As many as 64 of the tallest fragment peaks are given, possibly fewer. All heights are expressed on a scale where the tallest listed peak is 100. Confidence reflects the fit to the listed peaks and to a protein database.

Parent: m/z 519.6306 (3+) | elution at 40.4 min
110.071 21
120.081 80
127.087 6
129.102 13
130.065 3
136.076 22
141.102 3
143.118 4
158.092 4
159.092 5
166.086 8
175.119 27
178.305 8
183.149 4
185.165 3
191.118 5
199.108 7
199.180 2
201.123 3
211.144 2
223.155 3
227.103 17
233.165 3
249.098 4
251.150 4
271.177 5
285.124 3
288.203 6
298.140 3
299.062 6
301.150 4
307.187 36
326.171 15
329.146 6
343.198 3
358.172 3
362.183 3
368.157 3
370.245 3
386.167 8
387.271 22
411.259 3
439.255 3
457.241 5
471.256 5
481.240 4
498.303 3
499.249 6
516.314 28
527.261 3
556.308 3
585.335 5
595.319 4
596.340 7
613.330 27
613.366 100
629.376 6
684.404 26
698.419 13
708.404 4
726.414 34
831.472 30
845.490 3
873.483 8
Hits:
#1 KVN[+0.9840]GGVGIFAPEVIR | fairly high
Elemental formula: C71H117N19O20; Calculated mass: 1555.8722 Da; Explained intensity: 75%; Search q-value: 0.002; From protein: Papilin (O3P69_006372, A0AAW0U5C0); Residues: 316-330; Observed mass: 1555.870 Da
Annotated peaks: 175.12 y1 | 288.20 y2 | 387.27 y3 | 516.31 y4 | 613.37 y5 | 307.19 y5^2 | 684.40 y6 | 831.47 y7 | 343.20 b3 | 457.24 b5 | 556.31 b6 | 613.33 b7 | 726.41 b8 | 873.48 b9 | 158.09 y1-17 | 271.18 y2-17 | 370.25 y3-17 | 498.30 y4-18 | 596.34 y5-17 | 211.14 b2-17 | 326.17 b3-17 | 595.32 b7-18 | 708.40 b8-18 | 585.34 a7 | 698.42 a8 | 845.49 a9 | 199.11 PE-28 internal | 227.10 PE internal | 298.14 APE internal | 329.15 VN[+0.9840]GG internal | 439.26 PEVI internal | 120.08 imm F

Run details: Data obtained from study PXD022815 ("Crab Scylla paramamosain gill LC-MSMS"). The analysed material came from Scylla paramamosain. enzyme=trypsin. Setup: Orbitrap Fusion Lumos, HCD.